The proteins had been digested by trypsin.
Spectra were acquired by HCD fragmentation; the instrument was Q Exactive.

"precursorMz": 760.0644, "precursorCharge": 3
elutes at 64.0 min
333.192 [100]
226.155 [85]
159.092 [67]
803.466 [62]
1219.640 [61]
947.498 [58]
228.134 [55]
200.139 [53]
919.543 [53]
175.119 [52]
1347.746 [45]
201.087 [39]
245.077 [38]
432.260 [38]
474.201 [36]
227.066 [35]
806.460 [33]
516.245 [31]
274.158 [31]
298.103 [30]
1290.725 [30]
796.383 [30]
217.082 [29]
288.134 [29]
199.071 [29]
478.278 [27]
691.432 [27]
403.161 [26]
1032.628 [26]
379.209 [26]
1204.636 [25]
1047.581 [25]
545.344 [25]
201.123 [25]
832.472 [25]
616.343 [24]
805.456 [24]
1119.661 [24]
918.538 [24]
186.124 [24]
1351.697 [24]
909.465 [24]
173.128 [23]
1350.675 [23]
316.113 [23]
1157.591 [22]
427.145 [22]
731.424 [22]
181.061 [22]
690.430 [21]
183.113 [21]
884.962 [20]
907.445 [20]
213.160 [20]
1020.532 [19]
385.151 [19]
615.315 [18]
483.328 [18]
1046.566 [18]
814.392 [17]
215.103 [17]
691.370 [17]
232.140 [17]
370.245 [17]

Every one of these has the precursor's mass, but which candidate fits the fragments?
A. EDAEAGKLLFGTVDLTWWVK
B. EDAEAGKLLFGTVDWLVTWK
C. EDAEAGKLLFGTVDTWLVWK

Which one? C, EDAEAGKLLFGTVDTWLVWK. Matched b and y ions: 9 for A, 9 for B and 12 for C.

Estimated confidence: 99%
Peak annotations: 333.192: y(2)+; 432.260: y(3)+; 545.344: y(4)+; 731.424: y(5)+; 832.472: y(6)+; 947.498: y(7)+; 1046.566: y(8)+; 1204.636: y(10)+; 1351.697: y(11)+; 245.077: b(2)+; 316.113: b(3)+; 814.392: b(8)+; 227.066: b(2)-H2O+; 298.103: b(3)-H2O+; 427.145: b(4)-H2O+; 796.383: b(8)-H2O+; 909.465: b(9)-H2O+; 217.082: a(2)+; 370.245: internal-AGKL; 385.151: internal-DTW-H2O; 403.161: internal-DTW; 516.245: internal-DTWL; 159.092: imm. W